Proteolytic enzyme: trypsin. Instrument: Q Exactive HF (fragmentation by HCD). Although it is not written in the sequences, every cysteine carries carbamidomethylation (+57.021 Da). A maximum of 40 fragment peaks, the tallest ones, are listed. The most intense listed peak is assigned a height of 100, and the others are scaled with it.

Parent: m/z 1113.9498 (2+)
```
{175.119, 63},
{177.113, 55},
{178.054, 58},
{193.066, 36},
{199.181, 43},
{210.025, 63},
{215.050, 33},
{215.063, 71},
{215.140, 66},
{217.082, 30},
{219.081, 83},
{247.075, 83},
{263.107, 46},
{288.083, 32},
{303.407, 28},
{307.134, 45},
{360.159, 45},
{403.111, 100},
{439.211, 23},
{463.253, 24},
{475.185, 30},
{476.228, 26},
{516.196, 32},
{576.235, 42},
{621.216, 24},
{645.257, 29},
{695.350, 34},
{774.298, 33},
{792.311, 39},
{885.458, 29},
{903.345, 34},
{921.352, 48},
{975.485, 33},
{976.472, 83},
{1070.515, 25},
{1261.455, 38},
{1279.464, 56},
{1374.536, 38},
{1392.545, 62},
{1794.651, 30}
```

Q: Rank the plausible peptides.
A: {"DMLDTSEEGGDEIGDDDFAVP": "99%"}

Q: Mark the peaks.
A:
y2: 215.140
b2: 247.075
b3: 360.159
b4: 475.185
b5: 576.235
b7: 792.311
b8: 921.352
b12: 1279.464
b13: 1392.545
b17: 1794.651
b6-H2O: 645.257
b7-H2O: 774.298
b8-H2O: 903.345
b12-H2O: 1261.455
b13-H2O: 1374.536
a2: 219.081
internal DT: 217.082
internal GDD: 288.083
internal GDDD: 403.111

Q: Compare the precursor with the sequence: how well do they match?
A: Calculation gives m/z 1113.9470, hence an error of +2.5 ppm.